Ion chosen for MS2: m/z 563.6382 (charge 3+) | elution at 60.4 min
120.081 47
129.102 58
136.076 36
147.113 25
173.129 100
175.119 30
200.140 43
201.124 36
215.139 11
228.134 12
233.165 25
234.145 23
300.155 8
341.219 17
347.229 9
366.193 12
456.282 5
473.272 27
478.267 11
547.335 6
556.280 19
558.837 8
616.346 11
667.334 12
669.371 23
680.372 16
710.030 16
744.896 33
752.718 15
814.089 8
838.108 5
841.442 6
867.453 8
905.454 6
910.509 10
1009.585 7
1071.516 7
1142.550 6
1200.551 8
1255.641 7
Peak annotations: y1-H2O (129.102), y1 (147.113), a2 (173.129), b2 (201.124), y4-NH3++ (215.139), y2 (234.145), DAL internal (300.155), y3 (347.229), y10++ (558.837), y11++ (616.346), y12++ (680.372), y13++ (744.896)
Peptide: SLEQDALRAQMVLSK
Confidence: secure
Modified residues: none | Molecular formula: C71H125N21O24S | Monoisotopic mass: 1687.8927 Da | Precursor mass error: +0.0 ppm | Organism: Mus musculus | Measured neutral mass: 1687.893 Da | Residues the ladder does not order: S1-L2, A6-V12

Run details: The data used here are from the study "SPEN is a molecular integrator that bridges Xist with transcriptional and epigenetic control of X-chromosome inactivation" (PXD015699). The origin of the sample is Mus musculus. For digestion, trypsin was used. Instrument and fragmentation method: Q Exactive HF-X, HCD.